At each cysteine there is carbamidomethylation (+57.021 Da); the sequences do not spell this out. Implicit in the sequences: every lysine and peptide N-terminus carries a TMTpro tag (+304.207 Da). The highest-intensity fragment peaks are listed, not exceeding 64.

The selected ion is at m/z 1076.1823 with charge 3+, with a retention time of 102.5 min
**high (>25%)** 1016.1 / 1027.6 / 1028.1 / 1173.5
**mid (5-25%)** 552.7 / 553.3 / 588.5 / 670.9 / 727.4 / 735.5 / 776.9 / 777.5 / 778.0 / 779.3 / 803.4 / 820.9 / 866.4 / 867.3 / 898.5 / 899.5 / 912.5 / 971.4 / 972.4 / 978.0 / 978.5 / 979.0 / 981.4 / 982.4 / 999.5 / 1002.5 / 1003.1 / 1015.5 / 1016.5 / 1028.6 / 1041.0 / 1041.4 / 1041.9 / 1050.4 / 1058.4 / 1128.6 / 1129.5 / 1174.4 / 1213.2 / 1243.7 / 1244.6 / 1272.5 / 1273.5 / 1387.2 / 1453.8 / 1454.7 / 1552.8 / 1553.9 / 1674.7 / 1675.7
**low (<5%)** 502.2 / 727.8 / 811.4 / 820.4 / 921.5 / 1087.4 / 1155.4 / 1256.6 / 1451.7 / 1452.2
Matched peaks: 588.5: b3; 727.4: b10++; 735.5: b4; 803.4: y7; 898.5: b5; 899.5: b5 isotope; 912.5: b14-H2O++; 921.5: b14++; 971.4: y9; 972.4: y9 isotope; 978.5: b15++; 999.5: b6; 1027.6: b16++; 1128.6: b7 or b18++; 1155.4: y11-H2O; 1173.5: y11; 1174.4: y11 isotope; 1243.7: b8; 1244.6: b8 isotope; 1272.5: y12; 1273.5: y12 isotope; 1453.8: b10; 1454.7: b10 isotope; 1552.8: b11; 1553.9: b11 isotope; 1674.7: y16; 1675.7: y16 isotope
Likeliest peptide: GILFYTEDPIVSSDIVSDPASCTFDSS
Certainty: 0.90
Modified residues: only the fixed ones; Formula: C136[13C]7H217N29[15N]2O51S; Calculated monoisotopic mass: 3225.5236 Da; Explained intensity: 45%; Bond coverage: 12 of 26; Measured neutral mass: 3225.525 Da; Specificity: one end was not made by the enzyme; Order not shown by the fragments: G1-L3, E7-D8, P9-I10, S12-D14, S17-D18, P19-A20, S21-S27

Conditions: The material is from Streptomyces formicae. Conditions of this sample: material: whole-cell biomass; medium: SFM agar; time: 5 days growth. For digestion, trypsin was used. Acquisition details: instrument Orbitrap Eclipse, fragmentation CID. Low-resolution MS/MS; allow 0.5 m/z on fragment masses.